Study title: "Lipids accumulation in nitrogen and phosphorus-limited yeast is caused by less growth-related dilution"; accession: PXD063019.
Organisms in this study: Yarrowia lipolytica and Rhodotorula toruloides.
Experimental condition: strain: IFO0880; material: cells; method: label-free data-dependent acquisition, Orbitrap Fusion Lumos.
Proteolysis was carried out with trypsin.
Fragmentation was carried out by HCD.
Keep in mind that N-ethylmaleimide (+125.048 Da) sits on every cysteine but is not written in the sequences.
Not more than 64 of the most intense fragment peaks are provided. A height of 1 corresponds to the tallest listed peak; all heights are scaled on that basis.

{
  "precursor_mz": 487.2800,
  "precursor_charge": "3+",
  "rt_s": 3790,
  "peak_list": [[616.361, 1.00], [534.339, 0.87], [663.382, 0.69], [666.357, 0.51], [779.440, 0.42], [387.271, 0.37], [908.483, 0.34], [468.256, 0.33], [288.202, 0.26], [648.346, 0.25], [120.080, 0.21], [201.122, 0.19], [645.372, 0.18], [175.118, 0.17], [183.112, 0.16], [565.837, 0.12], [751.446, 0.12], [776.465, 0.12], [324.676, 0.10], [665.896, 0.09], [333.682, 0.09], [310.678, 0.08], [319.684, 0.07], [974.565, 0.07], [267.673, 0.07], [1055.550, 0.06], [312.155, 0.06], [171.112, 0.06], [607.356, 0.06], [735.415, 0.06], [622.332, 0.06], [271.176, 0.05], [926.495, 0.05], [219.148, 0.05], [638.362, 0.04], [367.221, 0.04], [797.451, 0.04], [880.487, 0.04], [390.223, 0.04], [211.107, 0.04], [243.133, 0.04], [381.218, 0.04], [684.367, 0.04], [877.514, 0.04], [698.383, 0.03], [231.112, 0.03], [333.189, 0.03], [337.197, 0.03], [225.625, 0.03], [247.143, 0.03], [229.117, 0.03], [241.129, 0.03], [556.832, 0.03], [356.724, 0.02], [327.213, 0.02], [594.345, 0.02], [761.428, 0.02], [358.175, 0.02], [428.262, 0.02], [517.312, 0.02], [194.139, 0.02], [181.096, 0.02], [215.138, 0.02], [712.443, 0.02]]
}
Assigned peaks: y1 (175.118) | y2 (288.202) | y3 (387.271) | y3 2+ (194.139) | y4 (534.339) | y4 2+ (267.673) | y5 (663.382) | y6 (776.465) | y7 (877.514) | y8 (974.565) | y9 2+ (565.837) | y10 2+ (616.361) | y11 2+ (665.896) | b2 (229.117) | b6 (684.367) | b7 (797.451) | b8 (926.495) | y2-NH3 (271.176) | y4-NH3 (517.312) | y5-H2O (645.372) | y9-H2O 2+ (556.832) | y10-H2O 2+ (607.356) | b2-H2O (211.107) | b3-H2O (312.155) | b4-H2O (468.256) | b6-H2O (666.357) | b6-H2O 2+ (333.682) | b7-H2O (779.440) | b7-H2O 2+ (390.223) | b8-H2O (908.483) | b9-H2O (1055.550) | a2 (201.122) | int TL (215.138) | int FV-CO (219.148) | int LE (243.133) | int FV (247.143) | F immonium (120.080)
Sequences that fit: {"EVTRPTLEFVIR": "near certain"}
Elemental formula: C66H110N18O19 | Calculated monoisotopic mass: 1458.8195 Da | Bond coverage: 11 of 11 | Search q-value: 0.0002 | Neutral mass: 1458.818 Da